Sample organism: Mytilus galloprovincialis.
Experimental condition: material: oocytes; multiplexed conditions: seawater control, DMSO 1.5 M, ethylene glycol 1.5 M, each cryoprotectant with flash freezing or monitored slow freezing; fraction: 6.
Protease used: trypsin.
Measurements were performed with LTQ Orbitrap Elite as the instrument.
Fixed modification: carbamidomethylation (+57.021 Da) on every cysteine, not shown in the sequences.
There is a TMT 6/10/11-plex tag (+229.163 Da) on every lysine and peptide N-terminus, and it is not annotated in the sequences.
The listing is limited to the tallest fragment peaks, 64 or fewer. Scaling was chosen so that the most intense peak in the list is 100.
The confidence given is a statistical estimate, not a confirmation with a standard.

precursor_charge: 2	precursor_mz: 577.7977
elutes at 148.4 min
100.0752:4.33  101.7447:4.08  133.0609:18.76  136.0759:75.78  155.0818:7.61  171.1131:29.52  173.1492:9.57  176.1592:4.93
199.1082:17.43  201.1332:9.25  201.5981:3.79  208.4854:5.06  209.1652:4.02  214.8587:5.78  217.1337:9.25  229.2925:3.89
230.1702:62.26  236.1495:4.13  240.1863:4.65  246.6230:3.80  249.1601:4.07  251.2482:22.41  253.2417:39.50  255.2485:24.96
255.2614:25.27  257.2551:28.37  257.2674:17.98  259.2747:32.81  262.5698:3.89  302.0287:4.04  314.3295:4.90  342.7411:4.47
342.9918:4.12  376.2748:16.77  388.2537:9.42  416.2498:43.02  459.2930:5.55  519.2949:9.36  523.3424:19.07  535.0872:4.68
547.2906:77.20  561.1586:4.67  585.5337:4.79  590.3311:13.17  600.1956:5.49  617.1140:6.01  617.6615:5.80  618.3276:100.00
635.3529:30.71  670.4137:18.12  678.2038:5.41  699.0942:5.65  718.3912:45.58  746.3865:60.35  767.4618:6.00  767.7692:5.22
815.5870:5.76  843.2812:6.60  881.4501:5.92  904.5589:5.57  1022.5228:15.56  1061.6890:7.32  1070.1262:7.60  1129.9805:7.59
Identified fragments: 133.0609 (y1), 416.2498 (b1), 547.2906 (b2), 618.3276 (b3), 746.3865 (b4), 388.2537 (a1), 519.2949 (a2), 590.3311 (a3), 718.3912 (a4), 136.0759 (Imm-Y), 230.1702 (whole tag)
Best match: WMAQYIN
Certainty: 0.90
PTMs: only the fixed ones
Formula: C51[13C]4H80N11[15N]O13S
Calculated monoisotopic mass: 1153.5793 Da
Precursor error: +1.3 ppm
Precursor neutral mass: 1153.581 Da